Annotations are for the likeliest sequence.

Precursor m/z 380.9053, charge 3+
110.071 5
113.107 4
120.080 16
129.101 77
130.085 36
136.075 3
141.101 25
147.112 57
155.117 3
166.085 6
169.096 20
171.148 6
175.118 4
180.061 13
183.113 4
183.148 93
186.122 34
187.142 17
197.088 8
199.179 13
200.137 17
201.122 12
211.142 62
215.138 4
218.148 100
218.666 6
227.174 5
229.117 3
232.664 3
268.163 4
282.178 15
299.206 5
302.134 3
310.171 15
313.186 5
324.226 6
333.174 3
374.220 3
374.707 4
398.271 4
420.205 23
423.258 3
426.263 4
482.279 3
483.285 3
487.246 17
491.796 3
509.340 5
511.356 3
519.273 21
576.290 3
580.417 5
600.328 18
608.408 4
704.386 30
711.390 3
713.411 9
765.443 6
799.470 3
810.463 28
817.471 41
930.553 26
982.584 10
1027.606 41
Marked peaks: y(1)+ +K (147.112) | y(2)+ +A (218.148) | y(3)+ +D (333.174) | y(4)+ +S (420.205) | y(5)+ +V (519.273) | y(6)+ +K(cam) (704.386) | y(7)+ +I (817.471) | y(8)+ +L (930.553) | y(9)+ +P (1027.606) | b(2)+ +IP (211.142) | b(3)+ +L (324.226) | y(1)-H2O+ (129.101) | y(1)-NH3+ (130.085) | y(2)-H2O+ (200.137) | y(2)-NH3+ (201.122) | a(2)+ (183.148) | LI-CO internal (199.179) | LI internal (227.174) | IK(cam) internal (299.206) | VSD internal (302.134) | IK(cam)V internal (398.271) | K(cam)VSD internal (487.246) | PLIK(cam) internal (509.340) | LIK(cam)V internal (511.356) | PLIK(cam)V internal (608.408)
Peptide matches:
1. IPLIK(cam)VSDAK (fair, 75%)
Precursor neutral mass: 1139.694 Da

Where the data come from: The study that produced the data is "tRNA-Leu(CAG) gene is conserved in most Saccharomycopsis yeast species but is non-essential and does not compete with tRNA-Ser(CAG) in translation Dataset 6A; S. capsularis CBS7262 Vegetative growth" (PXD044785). The sample under study is from Saccharomycopsis capsularis. Cells scraped from YPD agar; Preomics iST lysis, LysC/trypsin digestion, optional iST column fractionation; C18 nanoLC (60 min for fractions, 180 min for whole lysate) on Q Exactive, DDA top-12 HCD. Digestion enzyme: trypsin. Instrument used: Q Exactive. Processing: isotope clusters collapsed and converted to charge 1; other peaks left as measured.